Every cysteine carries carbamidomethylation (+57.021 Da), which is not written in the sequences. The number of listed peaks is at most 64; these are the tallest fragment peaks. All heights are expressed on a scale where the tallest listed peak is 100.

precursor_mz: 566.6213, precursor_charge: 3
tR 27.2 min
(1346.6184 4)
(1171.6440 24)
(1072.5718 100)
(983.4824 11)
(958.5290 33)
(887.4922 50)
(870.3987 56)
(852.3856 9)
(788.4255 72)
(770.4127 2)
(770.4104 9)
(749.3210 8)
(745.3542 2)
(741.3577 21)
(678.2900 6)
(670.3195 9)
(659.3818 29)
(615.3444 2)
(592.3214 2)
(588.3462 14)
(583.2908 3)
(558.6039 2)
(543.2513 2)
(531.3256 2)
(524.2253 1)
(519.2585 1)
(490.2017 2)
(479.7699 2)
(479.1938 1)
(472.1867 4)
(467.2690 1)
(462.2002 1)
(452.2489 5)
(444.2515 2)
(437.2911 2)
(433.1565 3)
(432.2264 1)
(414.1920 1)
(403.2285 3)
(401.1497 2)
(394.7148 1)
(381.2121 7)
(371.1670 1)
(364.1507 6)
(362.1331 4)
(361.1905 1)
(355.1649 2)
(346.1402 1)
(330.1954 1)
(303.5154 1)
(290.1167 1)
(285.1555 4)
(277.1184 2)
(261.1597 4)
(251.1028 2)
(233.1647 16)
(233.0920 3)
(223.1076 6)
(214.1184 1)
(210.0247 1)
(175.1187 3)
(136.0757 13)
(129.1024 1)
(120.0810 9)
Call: YSEFVNAVEAGKVER
Probability: 0.99
Not ruled out: none close
Calculated monoisotopic mass: 1696.8420 Da
Explained intensity: 66%
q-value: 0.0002
From protein: AAA+ ATPase domain-containing protein (CHLRE_12g485800v5, A8IL08)
Location: 133-147
Species: Chlamydomonas reinhardtii
Order taken from the database: Y1-S2, E3-F4, V13-E14
Annotated peaks: {"y10": 1072.5718, "y7": 788.4255, "y8": 887.4922, "y9": 958.5290, "y6": 659.3818, "y11": 1171.6440, "y5": 588.3462, "imm. Y": 136.0757, "imm. F": 120.0810, "a2": 223.1076, "internal SEF": 364.1507, "b3-H2O": 362.1331, "internal VNA": 285.1555, "b2-H2O": 233.0920, "y3": 403.2285, "y1": 175.1187, "b2": 251.1028, "y9^2": 479.7699, "y4": 531.3256, "y8^2": 444.2515, "y7-H2O": 770.4127, "internal EF": 277.1184, "internal VN": 214.1184, "y7^2": 394.7148, "internal SEF-H2O": 346.1402, "y6^2": 330.1954, "internal FVNA": 432.2264}

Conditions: Organism: Chlamydomonas reinhardtii. Sample conditions: material: cells, membrane-enriched pellet; treatment: UV-B; time: 16 h; medium: High Salt Medium. Digested with trypsin. Acquisition instrument: Q Exactive HF.